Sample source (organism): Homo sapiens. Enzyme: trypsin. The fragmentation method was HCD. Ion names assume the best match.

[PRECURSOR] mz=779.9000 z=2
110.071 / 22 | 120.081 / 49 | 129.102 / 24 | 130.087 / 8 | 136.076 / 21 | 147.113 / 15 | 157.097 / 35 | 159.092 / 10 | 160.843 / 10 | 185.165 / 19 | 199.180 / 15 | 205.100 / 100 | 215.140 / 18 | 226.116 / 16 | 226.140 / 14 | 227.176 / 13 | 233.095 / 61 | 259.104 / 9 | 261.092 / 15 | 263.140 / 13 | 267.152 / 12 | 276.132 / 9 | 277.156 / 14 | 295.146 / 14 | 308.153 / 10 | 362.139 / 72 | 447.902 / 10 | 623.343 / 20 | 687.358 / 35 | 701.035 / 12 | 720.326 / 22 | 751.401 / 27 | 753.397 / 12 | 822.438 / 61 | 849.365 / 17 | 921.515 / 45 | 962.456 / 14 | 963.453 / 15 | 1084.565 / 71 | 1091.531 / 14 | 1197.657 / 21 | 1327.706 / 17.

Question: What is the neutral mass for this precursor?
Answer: 1557.785 Da, the result of (m/z minus 1.00728) times 2.

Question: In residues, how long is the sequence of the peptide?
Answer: 13 residues.

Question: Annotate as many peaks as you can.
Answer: 147.113: y1 +K, 623.343: y5, 751.401: y6 +Q, 822.438: y7 +A, 921.515: y8 +V, 1084.565: y9 +Y, 1197.657: y10 +I, 233.095: b2 +TM, 362.139: b3 +E, 129.102: y1-H2O, 130.087: y1-NH3, 205.100: a2, 261.092: ME internal, 263.140: YV internal, 277.156: IY internal, 120.081: Imm-F, 136.076: Imm-Y

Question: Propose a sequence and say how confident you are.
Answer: TMEIYVAQFSEIK, 99%

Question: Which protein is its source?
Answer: Bridging integrator 2 (BIN2, Q9UBW5), residues 124 to 136.

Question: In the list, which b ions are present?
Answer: b2 and b3.

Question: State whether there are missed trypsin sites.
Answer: No.